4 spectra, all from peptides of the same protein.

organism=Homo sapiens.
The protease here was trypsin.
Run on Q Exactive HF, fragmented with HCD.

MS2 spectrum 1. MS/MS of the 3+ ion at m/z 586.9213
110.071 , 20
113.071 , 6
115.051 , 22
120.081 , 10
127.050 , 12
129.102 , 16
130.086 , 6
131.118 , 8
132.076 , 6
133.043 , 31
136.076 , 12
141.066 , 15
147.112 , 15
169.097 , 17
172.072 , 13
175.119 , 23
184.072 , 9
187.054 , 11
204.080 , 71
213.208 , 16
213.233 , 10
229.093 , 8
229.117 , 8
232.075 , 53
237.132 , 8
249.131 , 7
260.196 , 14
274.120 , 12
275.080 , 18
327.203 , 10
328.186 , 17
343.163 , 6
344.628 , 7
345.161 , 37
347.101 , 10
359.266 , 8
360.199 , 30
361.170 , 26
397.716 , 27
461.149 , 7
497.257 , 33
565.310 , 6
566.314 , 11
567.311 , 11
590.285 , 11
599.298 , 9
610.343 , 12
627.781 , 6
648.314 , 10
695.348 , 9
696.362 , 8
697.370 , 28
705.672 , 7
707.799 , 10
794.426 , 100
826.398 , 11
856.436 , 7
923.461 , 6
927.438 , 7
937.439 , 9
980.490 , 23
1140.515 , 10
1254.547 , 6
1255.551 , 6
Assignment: C[Carbamidomethyl]ALC[Carbamidomethyl]NC[Carbamidomethyl]GEPSLHGQR
Probability: 0.99
Peak identities:
110.071 , 20 imm. H
113.071 , 6 unknown
115.051 , 22 unknown
120.081 , 10 unknown
127.050 , 12 unknown
129.102 , 16 unknown
130.086 , 6 unknown
131.118 , 8 unknown
132.076 , 6 unknown
133.043 , 31 a1
136.076 , 12 unknown
141.066 , 15 unknown
147.112 , 15 unknown
169.097 , 17 unknown
172.072 , 13 unknown
175.119 , 23 y1
184.072 , 9 unknown
187.054 , 11 unknown
204.080 , 71 a2
213.208 , 16 unknown
213.233 , 10 unknown
229.093 , 8 unknown
229.117 , 8 unknown
232.075 , 53 b2
237.132 , 8 unknown
249.131 , 7 y4²⁺
260.196 , 14 unknown
274.120 , 12 internal LC[Carbamidomethyl]
275.080 , 18 internal C[Carbamidomethyl]N
327.203 , 10 unknown
328.186 , 17 unknown
343.163 , 6 unknown
344.628 , 7 unknown
345.161 , 37 b3
347.101 , 10 internal C[Carbamidomethyl]GE
359.266 , 8 unknown
360.199 , 30 y3
361.170 , 26 unknown
397.716 , 27 y7²⁺
461.149 , 7 unknown
497.257 , 33 y4
565.310 , 6 unknown
566.314 , 11 unknown
567.311 , 11 unknown
590.285 , 11 unknown
599.298 , 9 unknown
610.343 , 12 y5
627.781 , 6 y11²⁺
648.314 , 10 unknown
695.348 , 9 unknown
696.362 , 8 unknown
697.370 , 28 y6
705.672 , 7 unknown
707.799 , 10 y12²⁺
794.426 , 100 y7
826.398 , 11 unknown
856.436 , 7 unknown
923.461 , 6 y8
927.438 , 7 unknown
937.439 , 9 unknown
980.490 , 23 y9
1140.515 , 10 y10
1254.547 , 6 y11
1255.551 , 6 y11+i

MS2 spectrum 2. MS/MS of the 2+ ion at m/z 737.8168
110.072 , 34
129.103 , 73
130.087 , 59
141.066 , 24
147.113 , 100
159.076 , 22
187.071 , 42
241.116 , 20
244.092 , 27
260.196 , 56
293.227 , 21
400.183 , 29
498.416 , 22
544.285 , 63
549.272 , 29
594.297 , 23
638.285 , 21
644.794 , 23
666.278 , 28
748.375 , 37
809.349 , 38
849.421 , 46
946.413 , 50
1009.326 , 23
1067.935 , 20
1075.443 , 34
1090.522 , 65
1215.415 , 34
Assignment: GEGGVEHMEC[Carbamidomethyl]EIK
Probability: 0.99
Peak identities:
110.072 , 34 imm. H
129.103 , 73 y1-H2O
130.087 , 59 y1-NH3
141.066 , 24 unknown
147.113 , 100 y1
159.076 , 22 a2
187.071 , 42 b2
241.116 , 20 unknown
244.092 , 27 b3
260.196 , 56 y2
293.227 , 21 unknown
400.183 , 29 b5
498.416 , 22 unknown
544.285 , 63 unknown
549.272 , 29 y4
594.297 , 23 unknown
638.285 , 21 a7
644.794 , 23 y11²⁺
666.278 , 28 b7
748.375 , 37 unknown
809.349 , 38 y6
849.421 , 46 unknown
946.413 , 50 y7
1009.326 , 23 unknown
1067.935 , 20 unknown
1075.443 , 34 y8
1090.522 , 65 unknown
1215.415 , 34 unknown

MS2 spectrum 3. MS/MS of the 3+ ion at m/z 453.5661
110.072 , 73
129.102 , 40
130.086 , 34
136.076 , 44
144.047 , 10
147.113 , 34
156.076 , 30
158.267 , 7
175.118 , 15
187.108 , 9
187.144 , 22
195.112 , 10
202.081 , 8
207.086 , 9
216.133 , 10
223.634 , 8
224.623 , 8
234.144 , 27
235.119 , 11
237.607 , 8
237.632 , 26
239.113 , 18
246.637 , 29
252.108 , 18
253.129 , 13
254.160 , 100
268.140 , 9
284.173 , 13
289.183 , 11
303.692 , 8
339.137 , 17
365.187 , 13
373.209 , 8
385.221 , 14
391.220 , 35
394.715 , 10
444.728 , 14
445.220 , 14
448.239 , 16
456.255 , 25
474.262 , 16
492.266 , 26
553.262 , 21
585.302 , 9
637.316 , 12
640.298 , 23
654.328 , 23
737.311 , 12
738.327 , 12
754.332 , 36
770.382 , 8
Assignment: RPHTLNSTSMSK
Probability: 0.99
Peak identities:
110.072 , 73 imm. H
129.102 , 40 y1-H2O
130.086 , 34 y1-NH3
136.076 , 44 unknown
144.047 , 10 unknown
147.113 , 34 y1
156.076 , 30 unknown
158.267 , 7 unknown
175.118 , 15 unknown
187.108 , 9 b3-H2O²⁺
187.144 , 22 unknown
195.112 , 10 unknown
202.081 , 8 internal NS
207.086 , 9 unknown
216.133 , 10 y2-H2O
223.634 , 8 unknown
224.623 , 8 unknown
234.144 , 27 y2
235.119 , 11 internal PH
237.607 , 8 unknown
237.632 , 26 b4-H2O²⁺
239.113 , 18 internal HT
246.637 , 29 b4²⁺
252.108 , 18 unknown
253.129 , 13 unknown
254.160 , 100 b2
268.140 , 9 unknown
284.173 , 13 unknown
289.183 , 11 unknown
303.692 , 8 unknown
339.137 , 17 unknown
365.187 , 13 y3
373.209 , 8 b3-H2O
385.221 , 14 unknown
391.220 , 35 b3
394.715 , 10 b7-H2O²⁺
444.728 , 14 unknown
445.220 , 14 unknown
448.239 , 16 unknown
456.255 , 25 unknown
474.262 , 16 b4-H2O
492.266 , 26 b4
553.262 , 21 y5
585.302 , 9 unknown
637.316 , 12 unknown
640.298 , 23 y6
654.328 , 23 unknown
737.311 , 12 y7-NH3
738.327 , 12 unknown
754.332 , 36 y7
770.382 , 8 unknown

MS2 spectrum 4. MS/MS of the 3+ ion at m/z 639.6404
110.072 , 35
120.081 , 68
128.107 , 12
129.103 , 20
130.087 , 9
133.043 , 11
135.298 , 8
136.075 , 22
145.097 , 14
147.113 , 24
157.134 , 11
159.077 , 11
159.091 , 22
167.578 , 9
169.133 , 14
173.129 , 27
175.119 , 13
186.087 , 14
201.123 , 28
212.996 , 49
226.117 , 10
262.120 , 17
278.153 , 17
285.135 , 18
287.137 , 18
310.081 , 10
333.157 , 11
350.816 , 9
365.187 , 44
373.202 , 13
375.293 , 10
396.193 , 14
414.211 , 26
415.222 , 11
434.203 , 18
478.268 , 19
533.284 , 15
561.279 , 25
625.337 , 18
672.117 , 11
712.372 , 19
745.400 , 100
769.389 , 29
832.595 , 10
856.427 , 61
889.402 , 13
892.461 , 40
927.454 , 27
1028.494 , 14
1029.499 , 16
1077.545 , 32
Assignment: LYHFPC[Carbamidomethyl]ATASGSFLSMK
Probability: 0.99
Peak identities:
110.072 , 35 imm. H
120.081 , 68 imm. F
128.107 , 12 unknown
129.103 , 20 y1-H2O
130.087 , 9 y1-NH3
133.043 , 11 imm. C(cam)
135.298 , 8 unknown
136.075 , 22 imm. Y
145.097 , 14 unknown
147.113 , 24 y1
157.134 , 11 unknown
159.077 , 11 internal AS
159.091 , 22 unknown
167.578 , 9 unknown
169.133 , 14 unknown
173.129 , 27 internal LS-CO
175.119 , 13 unknown
186.087 , 14 unknown
201.123 , 28 internal LS
212.996 , 49 unknown
226.117 , 10 unknown
262.120 , 17 unknown
278.153 , 17 y2
285.135 , 18 internal HF
287.137 , 18 unknown
310.081 , 10 unknown
333.157 , 11 unknown
350.816 , 9 unknown
365.187 , 44 y3
373.202 , 13 unknown
375.293 , 10 unknown
396.193 , 14 unknown
414.211 , 26 b3
415.222 , 11 unknown
434.203 , 18 unknown
478.268 , 19 y4
533.284 , 15 a4
561.279 , 25 b4
625.337 , 18 y5
672.117 , 11 unknown
712.372 , 19 y6
745.400 , 100 unknown
769.389 , 29 y7
832.595 , 10 unknown
856.427 , 61 y8
889.402 , 13 b7
892.461 , 40 unknown
927.454 , 27 y9
1028.494 , 14 y10
1029.499 , 16 y10+i
1077.545 , 32 unknown

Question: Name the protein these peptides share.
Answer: Histone-lysine N-methyltransferase 2D (KMT2D, O14686).